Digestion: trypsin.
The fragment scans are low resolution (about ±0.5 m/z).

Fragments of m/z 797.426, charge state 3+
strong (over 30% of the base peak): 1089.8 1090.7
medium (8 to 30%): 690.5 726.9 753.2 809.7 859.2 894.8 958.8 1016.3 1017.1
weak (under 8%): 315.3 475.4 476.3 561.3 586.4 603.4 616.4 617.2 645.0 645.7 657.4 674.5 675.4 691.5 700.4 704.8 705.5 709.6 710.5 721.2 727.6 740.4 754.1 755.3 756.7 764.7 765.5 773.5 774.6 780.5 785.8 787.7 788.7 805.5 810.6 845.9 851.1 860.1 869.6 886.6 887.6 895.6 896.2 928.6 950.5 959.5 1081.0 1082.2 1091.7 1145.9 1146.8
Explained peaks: 674.5 b6, 690.5 y6, 691.5 y6 M+1, 709.6 y13^2, 726.9 y20^3, 753.2 y14^2, 764.7 y21^3, 773.5 b7, 774.6 b7 M+1, 805.5 y7, 809.7 y15^2, 859.2 y16^2, 886.6 b8, 887.6 b8 M+1, 894.8 y17^2, 958.8 y18^2, 1016.3 y19^2, 1089.8 y20^2
What it could be:
1. VLFDQAVLSEGGQLKDPAEFVK [high]
Modifications: none
Elemental formula: C109H172N26O34
Intensity explained: 66%
Bonds covered: 11 of 21
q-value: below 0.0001
Observed mass: 2389.256 Da
Order not fixed by the main ion series: E10-K15, P17-K22